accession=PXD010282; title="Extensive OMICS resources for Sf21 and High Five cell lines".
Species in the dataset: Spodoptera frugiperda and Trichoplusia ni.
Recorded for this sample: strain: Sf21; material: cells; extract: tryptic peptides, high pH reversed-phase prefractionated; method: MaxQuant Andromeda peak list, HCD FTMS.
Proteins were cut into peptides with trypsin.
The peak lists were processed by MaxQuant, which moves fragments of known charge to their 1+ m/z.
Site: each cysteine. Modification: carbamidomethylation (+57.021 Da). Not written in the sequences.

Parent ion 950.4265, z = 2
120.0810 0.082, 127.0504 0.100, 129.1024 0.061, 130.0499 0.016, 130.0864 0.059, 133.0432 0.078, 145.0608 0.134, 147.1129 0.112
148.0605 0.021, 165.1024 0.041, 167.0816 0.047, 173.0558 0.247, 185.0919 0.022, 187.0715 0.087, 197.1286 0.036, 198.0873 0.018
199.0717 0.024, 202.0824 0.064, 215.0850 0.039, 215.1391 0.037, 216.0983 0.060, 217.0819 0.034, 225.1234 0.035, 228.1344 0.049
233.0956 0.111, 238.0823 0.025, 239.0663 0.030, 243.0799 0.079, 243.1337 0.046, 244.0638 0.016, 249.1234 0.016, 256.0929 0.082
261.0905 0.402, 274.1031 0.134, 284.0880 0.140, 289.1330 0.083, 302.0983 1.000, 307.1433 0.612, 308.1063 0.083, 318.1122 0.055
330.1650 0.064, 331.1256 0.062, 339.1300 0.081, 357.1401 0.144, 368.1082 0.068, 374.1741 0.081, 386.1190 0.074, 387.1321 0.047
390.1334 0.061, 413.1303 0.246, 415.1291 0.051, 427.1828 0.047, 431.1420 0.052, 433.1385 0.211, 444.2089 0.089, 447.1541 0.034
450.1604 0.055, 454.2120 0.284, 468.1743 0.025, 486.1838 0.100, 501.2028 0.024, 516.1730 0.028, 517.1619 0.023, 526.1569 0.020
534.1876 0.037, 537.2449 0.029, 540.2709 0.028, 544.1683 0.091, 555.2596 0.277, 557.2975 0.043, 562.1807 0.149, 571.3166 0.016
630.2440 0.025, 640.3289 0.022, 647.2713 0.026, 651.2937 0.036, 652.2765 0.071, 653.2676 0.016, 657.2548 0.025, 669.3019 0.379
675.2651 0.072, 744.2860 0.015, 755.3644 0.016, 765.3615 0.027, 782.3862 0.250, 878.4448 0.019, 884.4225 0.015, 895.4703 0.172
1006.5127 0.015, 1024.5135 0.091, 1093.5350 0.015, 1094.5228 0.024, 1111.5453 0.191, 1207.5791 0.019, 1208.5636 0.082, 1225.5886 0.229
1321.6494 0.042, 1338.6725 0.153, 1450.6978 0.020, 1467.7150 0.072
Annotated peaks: F immonium at 120.0810; y1-H2O at 129.1024; y1-NH3 at 130.0864; C(cam) immonium at 133.0432; a2 at 145.0608; y1 at 147.1129; b2 at 173.0558; internal GE at 187.0715; internal NT-H2O at 198.0873; internal SE-H2O at 199.0717; internal NS at 202.0824; internal EL-CO at 215.1391; internal NT at 216.0983; internal SE at 217.0819; internal EL-H2O at 225.1234; internal LN at 228.1344; internal EM-CO at 233.0956; internal EM-H2O at 243.0799; internal EL at 243.1337; internal TF at 249.1234; internal EM at 261.0905; a3 at 274.1031; b3-H2O at 284.0880; y2-H2O at 289.1330; b3 at 302.0983; y2 at 307.1433; internal FC at 308.1063; internal GEM at 318.1122; internal SEL at 330.1650; internal NSE at 331.1256; internal MEL at 374.1741; internal EME at 390.1334; b4-H2O at 415.1291; b4 at 433.1385; internal ELNS at 444.2089; internal GEME at 447.1541; y3 at 454.2120; a5 at 534.1876; y4-H2O at 537.2449; b5-H2O at 544.1683; y4 at 555.2596; b5 at 562.1807; a6 at 647.2713; y5-H2O at 651.2937; y5-NH3 at 652.2765; b6-H2O at 657.2548; y5 at 669.3019; b6 at 675.2651; y6-NH3 at 765.3615; y6 at 782.3862; y7-NH3 at 878.4448; y7 at 895.4703; y8 at 1024.5135; y9-H2O at 1093.5350; y9-NH3 at 1094.5228; y9 at 1111.5453; y10-H2O at 1207.5791; y10-NH3 at 1208.5636; y10 at 1225.5886; y11-NH3 at 1321.6494; y11 at 1338.6725; y12-NH3 at 1450.6978; y12 at 1467.7150
Top hit: N[Deamidated]GEMELNSELLNTFCK, probability 0.99
PTMs: deamidation on N1
Calculated mass: 1898.8390 Da
Error: -0.3 ppm
Backbone bonds with an ion: 14 of 15
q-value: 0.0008
Organism: Spodoptera frugiperda
Neutral mass: 1898.838 Da
Order not fixed by the main ion series: N1-G2